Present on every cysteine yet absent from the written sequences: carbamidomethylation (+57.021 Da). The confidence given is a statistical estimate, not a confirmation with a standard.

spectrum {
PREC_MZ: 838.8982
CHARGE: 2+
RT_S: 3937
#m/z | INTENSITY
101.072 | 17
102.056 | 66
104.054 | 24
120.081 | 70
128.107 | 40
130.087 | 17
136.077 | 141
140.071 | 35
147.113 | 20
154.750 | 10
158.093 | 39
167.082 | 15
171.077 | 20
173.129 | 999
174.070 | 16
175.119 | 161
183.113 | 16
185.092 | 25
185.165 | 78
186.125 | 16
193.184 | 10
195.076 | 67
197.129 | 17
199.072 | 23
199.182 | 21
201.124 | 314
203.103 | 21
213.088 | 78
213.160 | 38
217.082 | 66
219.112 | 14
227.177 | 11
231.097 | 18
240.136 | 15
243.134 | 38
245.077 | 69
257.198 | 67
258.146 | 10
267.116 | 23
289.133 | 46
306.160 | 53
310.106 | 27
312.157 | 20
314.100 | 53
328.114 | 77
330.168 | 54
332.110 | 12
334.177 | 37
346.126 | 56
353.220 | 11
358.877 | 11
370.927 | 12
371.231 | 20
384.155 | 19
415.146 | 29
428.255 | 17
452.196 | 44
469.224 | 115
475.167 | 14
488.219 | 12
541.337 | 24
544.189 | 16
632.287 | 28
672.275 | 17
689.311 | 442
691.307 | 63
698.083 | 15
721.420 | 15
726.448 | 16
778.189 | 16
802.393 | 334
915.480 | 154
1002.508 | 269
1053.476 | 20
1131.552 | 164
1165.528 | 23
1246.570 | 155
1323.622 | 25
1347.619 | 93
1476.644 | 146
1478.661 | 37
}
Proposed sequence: SIETDESLIGYYMR 99%
Mods: none | Elemental formula: C73H113N17O26S | Theoretical neutral mass: 1675.7763 Da | Precursor mass error: +3.3 ppm | Intensity explained: 79% | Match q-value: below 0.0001
Fragment ions: a2 (173.129) | y5 (689.311) | y6 (802.393) | b2 (201.124) | y8 (1002.508) | y9 (1131.552) | y1 (175.119) | y10 (1246.570) | y7 (915.480) | imm(Y) (136.077) | y3 (469.224) | y11 (1347.619) | internal ET-H2O (213.088) | internal ETD-H2O (328.114) | internal DE (245.077) | internal TD (217.082) | imm(E) (102.056) | internal ETD (346.126) | b3 (330.168) | internal DES-H2O (314.100) | y2 (306.160) | y2-NH3 (289.133) | y3-NH3 (452.196) | y1-NH3 (158.093) | internal IE (243.134) | internal IGY (334.177) | y4 (632.287) | imm(M) (104.054) | internal TD-H2O (199.072) | internal LI-CO (199.182) | internal ET-CO (203.103) | internal SLIG (371.231) | b3-H2O (312.157) | internal GYY (384.155) | internal ET (231.097) | y5-NH3 (672.275) | b2-H2O (183.113) | internal ETDE (475.167) | internal DES (332.110) | internal LI (227.177)

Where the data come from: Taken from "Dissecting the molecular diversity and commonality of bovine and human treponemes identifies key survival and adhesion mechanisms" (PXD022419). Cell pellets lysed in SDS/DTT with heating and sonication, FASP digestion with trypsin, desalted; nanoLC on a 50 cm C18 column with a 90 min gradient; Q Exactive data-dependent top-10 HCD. Recorded for this sample: material: cell pellet. Digestion: trypsin. Instrument | Q Exactive.